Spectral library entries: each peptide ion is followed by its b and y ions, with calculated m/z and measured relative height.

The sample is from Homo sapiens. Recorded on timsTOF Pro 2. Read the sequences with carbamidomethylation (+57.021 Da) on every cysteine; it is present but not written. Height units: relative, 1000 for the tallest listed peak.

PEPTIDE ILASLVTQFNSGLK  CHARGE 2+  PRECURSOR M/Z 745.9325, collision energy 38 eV
227.175  263 (b2)
260.197  832 (y2)
298.213  737 (b3)
385.245  926 (b4)
404.250  663 (y4)
498.329  621 (b5)
597.397  663 (b6)
665.362  316 (y6)
698.445  516 (b7)
793.420  726 (y7)
894.468  631 (y8)
993.536  1000 (y9)
1106.620  705 (y10)
1193.652  695 (y11)
1264.690  516 (y12)

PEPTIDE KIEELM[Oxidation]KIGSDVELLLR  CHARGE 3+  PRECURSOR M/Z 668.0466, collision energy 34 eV
557.827  967 (y10(2+))
613.356  848 (b5)
621.874  696 (y11(2+))
695.392  913 (y12(2+))
751.934  1000 (y13(2+))
816.455  750 (y14(2+))
1242.742  359 (y11)

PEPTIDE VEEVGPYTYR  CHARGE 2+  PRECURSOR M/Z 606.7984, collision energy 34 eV
229.118  465 (b2)
358.161  433 (b3)
457.229  401 (b4)
602.293  452 (y4)
699.346  522 (y5)
756.367  1000 (y6)
855.436  720 (y7)
875.415  83 (b8)
984.479  408 (y8)
1113.521  57 (y9)

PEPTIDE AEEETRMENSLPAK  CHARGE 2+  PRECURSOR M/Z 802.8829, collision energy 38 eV
315.203  1000 (y3)
428.287  768 (y4)
629.362  314 (y6)
716.321  744 (b6)
847.361  535 (b7)
1045.546  616 (y9)
1290.563  582 (b11)
1458.653  419 (b13)

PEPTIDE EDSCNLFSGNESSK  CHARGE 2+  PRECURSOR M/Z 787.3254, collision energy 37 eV
321.177  494 (y3)
450.219  797 (y4)
492.139  1000 (b4)
606.182  671 (b5)
621.284  823 (y6)
708.316  671 (y7)
719.266  519 (b6)
855.384  544 (y8)
968.468  544 (y9)
1253.474  468 (b11)

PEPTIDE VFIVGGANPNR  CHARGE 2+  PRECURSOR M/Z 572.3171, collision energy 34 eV
247.144  694 (b2)
360.228  430 (b3)
386.215  579 (y3)
571.295  355 (y5)
628.316  752 (y6)
685.338  1000 (y7)
784.406  554 (y8)
897.490  488 (y9)

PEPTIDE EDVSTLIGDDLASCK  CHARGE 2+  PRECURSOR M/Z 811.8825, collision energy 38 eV
245.077  561 (b2)
344.145  354 (b3)
394.175  274 (y3)
431.177  207 (b4)
465.213  366 (y4)
532.225  165 (b5)
578.297  469 (y5)
645.309  518 (b6)
693.324  232 (y6)
758.393  213 (b7)
808.351  335 (y7)
815.415  360 (b8)
865.372  1000 (y8)
978.456  958 (y9)
1045.468  262 (b10)
1091.540  402 (y10)
1192.588  305 (y11)
1229.590  354 (b12)
1279.620  323 (y12)

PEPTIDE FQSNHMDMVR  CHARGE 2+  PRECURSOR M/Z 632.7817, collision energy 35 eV
276.134  464 (b2)
363.166  350 (b3)
405.228  343 (y3)
477.209  471 (b4)
520.255  393 (y4)
614.268  564 (b5)
651.295  750 (y5)
745.309  157 (b6)
788.354  1000 (y6)
860.336  279 (b7)
902.397  164 (y7)
989.429  686 (y8)
991.376  364 (b8)
1117.488  200 (y9)

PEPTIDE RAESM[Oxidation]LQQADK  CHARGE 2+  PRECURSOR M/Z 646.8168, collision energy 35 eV
262.140  874 (y2)
333.177  987 (y3)
357.188  937 (b3)
444.220  506 (b4)
461.235  456 (y4)
589.294  722 (y5)
591.255  481 (b5)
702.378  468 (y6)
832.398  114 (b7)
936.445  658 (y8)
960.457  1000 (b8)
1031.494  607 (b9)
1065.488  519 (y9)
1146.521  570 (b10)

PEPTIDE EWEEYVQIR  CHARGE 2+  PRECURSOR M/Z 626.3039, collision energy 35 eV
288.203  691 (y2)
316.129  925 (b2)
416.262  1000 (y3)
445.172  724 (b3)
515.330  617 (y4)
678.393  798 (y5)
807.436  638 (y6)
936.479  724 (y7)
1122.558  266 (y8)

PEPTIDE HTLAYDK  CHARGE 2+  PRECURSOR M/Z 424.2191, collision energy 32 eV
239.114  1000 (b2)
262.140  558 (y2)
352.198  579 (b3)
425.203  232 (y3)
496.240  905 (y4)
586.298  116 (b5)
609.324  579 (y5)

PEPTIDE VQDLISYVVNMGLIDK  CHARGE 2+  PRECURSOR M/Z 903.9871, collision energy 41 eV
228.134  827 (b2)
343.161  716 (b3)
375.224  136 (y3)
456.245  568 (b4)
488.308  951 (y4)
545.329  716 (y5)
569.329  802 (b5)
656.361  766 (b6)
676.370  1000 (y6)
790.413  383 (y7)
889.481  914 (y8)
918.493  543 (b8)
988.550  729 (y9)
1151.613  876 (y10)
1238.645  271 (y11)
1262.645  271 (b11)
1464.813  444 (y13)

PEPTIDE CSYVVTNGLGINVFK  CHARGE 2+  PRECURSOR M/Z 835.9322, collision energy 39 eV
248.070  743 (b2)
294.181  476 (y2)
393.250  647 (y3)
411.133  838 (b3)
507.293  590 (y4)
510.202  505 (b4)
609.270  1000 (b5)
620.377  743 (y5)
677.398  381 (y6)
790.482  286 (y7)
824.361  619 (b7)
847.504  895 (y8)
881.382  276 (b8)
961.547  209 (y9)
1051.488  248 (b10)
1062.594  562 (y10)
1161.663  352 (y11)
1260.731  581 (y12)
1423.794  647 (y13)